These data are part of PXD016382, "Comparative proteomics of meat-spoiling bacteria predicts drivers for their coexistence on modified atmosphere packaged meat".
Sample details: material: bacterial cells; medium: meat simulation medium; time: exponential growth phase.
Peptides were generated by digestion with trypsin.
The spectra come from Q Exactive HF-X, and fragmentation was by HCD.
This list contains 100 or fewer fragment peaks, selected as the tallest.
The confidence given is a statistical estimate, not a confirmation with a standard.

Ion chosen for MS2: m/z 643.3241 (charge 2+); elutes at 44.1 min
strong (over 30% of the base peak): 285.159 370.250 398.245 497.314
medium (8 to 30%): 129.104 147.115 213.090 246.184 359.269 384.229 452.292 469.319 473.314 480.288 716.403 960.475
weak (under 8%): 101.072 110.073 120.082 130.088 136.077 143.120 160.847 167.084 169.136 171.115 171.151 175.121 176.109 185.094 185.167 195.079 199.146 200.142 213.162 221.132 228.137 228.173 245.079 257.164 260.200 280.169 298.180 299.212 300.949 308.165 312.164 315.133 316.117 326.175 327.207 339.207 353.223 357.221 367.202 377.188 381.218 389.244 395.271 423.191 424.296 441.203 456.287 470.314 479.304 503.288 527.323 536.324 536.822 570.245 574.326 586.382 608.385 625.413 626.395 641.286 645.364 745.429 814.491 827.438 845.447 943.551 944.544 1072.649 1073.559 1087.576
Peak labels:
147.115 → y1
260.200 → y2
389.244 → y3
503.288 → y4
574.326 → y5
645.364 → y6
716.403 → y7
845.447 → y8
960.475 → y9
1073.559 → y10
213.090 → b2
326.175 → b3
441.203 → b4
570.245 → b5
641.286 → b6
129.104 → y1-H2O
130.088 → y1-NH3
827.438 → y8-H2O
195.079 → b2-H2O
308.165 → b3-H2O
423.191 → b4-H2O
185.094 → a2
298.180 → a3
Leading candidate: (+26.02)-EGLDEAAANELK
Confidence: 0.85
Precursor error: +10.8 ppm; Explained intensity: 20%; Bond coverage: 10 of 11; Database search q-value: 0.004; Observed mass: 1284.634 Da; Order not shown by the fragments: E1-G2